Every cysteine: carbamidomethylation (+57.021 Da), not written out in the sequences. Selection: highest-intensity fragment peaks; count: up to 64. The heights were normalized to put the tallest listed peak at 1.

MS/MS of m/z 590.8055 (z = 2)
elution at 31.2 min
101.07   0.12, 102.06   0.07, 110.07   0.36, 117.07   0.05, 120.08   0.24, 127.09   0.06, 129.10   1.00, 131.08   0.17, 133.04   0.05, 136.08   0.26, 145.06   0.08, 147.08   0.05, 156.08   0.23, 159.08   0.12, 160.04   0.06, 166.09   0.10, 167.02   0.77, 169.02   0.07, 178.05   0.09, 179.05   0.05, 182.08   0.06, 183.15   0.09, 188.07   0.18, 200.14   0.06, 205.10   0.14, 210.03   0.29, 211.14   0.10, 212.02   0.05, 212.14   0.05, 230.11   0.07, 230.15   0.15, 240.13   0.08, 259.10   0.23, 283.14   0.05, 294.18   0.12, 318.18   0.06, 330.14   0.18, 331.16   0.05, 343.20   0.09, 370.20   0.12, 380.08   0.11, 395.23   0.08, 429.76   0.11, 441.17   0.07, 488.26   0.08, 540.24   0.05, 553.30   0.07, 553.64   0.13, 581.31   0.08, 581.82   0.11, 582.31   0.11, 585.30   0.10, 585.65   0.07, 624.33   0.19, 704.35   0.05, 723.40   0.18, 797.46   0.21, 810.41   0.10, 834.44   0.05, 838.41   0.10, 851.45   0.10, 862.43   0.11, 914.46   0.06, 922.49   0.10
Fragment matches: 166.09 is y1; 294.18 is y2; 395.23 is y3; 624.33 is y5; 723.40 is y6; 922.49 is y8; 145.06 is b2; 259.10 is b3; 330.14 is b4; 834.44 is y7-NH3; 441.17 is b5-NH3; 540.24 is b6-NH3; 117.07 is a2; 331.16 is int TQT; 101.07 is immonium Q; 120.08 is immonium F
Peptide call: SGNAQVTQTKF (prob. 90%)
Monoisotopic mass: 1179.5884 Da
Precursor error: +6.8 ppm
Backbone bonds with an ion: 8 of 10
Taxon: Homo sapiens
Measured neutral mass: 1179.596 Da
Cleavage: one end was not made by the enzyme

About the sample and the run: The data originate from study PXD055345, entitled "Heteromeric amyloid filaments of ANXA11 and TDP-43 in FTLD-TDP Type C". Origin (species): Homo sapiens. Experimental condition: material: prefrontal cortex, sarkosyl-insoluble filament extract; clinical group: FTLD-TDP type C; extract: sarkosyl-insoluble, chymotrypsin digest; fraction: 2. Proteins were proteolysed with chymotrypsin. Spectra from Q Exactive Plus, fragmentation method HCD.